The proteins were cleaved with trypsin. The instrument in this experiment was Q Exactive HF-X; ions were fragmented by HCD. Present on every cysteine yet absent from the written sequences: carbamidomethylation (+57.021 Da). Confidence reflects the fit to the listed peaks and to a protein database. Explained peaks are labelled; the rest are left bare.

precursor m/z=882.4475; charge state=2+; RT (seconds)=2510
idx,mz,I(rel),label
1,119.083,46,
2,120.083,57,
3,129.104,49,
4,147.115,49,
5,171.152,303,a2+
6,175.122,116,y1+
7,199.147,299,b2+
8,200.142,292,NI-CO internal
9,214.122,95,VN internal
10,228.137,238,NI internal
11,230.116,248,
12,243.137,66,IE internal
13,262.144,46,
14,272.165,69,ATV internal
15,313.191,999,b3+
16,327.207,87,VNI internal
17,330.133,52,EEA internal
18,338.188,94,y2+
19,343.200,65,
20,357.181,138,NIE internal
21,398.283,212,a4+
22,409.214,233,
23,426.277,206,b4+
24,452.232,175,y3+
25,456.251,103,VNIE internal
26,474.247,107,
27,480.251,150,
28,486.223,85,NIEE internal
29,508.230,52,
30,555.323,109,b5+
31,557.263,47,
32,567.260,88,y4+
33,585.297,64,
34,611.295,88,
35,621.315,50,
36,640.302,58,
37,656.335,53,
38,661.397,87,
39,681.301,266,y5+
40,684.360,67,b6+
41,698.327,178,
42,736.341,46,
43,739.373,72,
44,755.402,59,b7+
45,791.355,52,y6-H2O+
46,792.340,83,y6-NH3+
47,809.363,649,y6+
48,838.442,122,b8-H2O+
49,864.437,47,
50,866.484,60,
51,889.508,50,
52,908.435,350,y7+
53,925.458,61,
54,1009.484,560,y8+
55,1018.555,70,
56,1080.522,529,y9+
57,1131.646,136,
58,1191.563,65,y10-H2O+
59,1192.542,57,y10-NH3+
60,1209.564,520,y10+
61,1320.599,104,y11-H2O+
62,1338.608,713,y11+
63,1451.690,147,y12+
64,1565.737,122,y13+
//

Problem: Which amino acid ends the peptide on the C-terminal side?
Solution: That is arginine (R).

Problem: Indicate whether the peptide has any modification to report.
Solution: No modifications to list.

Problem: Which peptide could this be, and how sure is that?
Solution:
1. VVNIEEATVQNDNYR (99%)